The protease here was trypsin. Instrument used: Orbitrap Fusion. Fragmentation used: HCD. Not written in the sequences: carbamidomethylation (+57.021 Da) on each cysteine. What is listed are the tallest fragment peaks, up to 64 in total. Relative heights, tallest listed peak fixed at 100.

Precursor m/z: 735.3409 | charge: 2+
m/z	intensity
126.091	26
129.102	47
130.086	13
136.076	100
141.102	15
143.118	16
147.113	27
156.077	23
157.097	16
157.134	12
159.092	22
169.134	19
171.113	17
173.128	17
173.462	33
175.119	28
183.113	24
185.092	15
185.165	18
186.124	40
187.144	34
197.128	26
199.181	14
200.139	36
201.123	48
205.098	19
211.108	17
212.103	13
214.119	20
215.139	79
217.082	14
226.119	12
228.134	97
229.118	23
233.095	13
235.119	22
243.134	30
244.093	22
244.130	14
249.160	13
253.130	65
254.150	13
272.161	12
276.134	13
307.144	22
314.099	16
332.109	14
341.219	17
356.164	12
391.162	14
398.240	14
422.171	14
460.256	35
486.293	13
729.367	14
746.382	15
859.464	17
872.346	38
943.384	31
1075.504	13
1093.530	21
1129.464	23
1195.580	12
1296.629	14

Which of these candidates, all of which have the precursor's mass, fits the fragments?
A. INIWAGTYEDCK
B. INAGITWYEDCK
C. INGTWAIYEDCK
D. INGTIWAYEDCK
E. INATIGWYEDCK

Which one? A, INIWAGTYEDCK. For the b and y ions, the match counts are 8 for A, 4 for B, 4 for C, 4 for D and 4 for E.

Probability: 0.99
Ions assigned: 129.102 y1-H2O+, 130.086 y1-NH3+, 136.076 imm Y, 147.113 y1+, 159.092 imm W, 200.139 a2+, 211.108 b2-NH3+, 228.134 b2+, 307.144 y2+, 341.219 b3+, 422.171 y3+, 872.346 y7+, 943.384 y8+, 1129.464 y9+